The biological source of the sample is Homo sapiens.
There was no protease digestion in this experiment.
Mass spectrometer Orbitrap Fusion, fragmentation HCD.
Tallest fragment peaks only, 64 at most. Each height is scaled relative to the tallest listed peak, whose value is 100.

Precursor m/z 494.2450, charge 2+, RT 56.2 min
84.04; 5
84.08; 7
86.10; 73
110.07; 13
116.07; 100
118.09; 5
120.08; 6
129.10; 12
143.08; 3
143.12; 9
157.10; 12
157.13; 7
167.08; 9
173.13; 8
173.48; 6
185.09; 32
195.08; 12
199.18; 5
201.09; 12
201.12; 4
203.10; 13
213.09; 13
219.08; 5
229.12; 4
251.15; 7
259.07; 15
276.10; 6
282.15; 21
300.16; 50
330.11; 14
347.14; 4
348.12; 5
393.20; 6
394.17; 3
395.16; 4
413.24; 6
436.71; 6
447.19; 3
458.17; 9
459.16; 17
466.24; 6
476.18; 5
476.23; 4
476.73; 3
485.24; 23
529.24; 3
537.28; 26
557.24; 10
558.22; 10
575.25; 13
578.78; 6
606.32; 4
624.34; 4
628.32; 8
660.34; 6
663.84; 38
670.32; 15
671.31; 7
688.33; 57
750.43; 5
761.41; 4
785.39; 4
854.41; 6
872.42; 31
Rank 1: QM[+15.9949]AEVLPSP [99%]
Calculated mass: 986.4743 Da
Error: +1.2 ppm
Intensity explained: 70%
Bond coverage: 7 of 8
Protein: DNA topoisomerase 2-alpha (TOP2A, P11388)
Organism: Homo sapiens
Ion assignments: 116.07 y_1, 203.10 y_2, 300.16 y_3, 413.24 y_4, 276.10 b_2, 347.14 b_3, 476.18 b_4, 575.25 b_5, 688.33 b_6, 785.39 b_7, 872.42 b_8, 185.09 y_2-H2O, 282.15 y_3-H2O, 259.07 b_2-NH3, 330.11 b_3-NH3, 458.17 b_4-H2O, 459.16 b_4-NH3, 557.24 b_5-H2O, 558.22 b_5-NH3, 624.34 b_6-CH4SO, 670.32 b_6-H2O, 671.31 b_6-NH3, 854.41 b_8-H2O, 660.34 a_6, 485.24 precursor-H2O 2+, 201.09 int(AE), 201.12 int(EV-CO), 219.08 int(M[+15.9949]A), 229.12 int(EV), 348.12 int(M[+15.9949]AE), 447.19 int(M[+15.9949]AEV), 84.04 imm(E-H2O), 86.10 imm(L/I)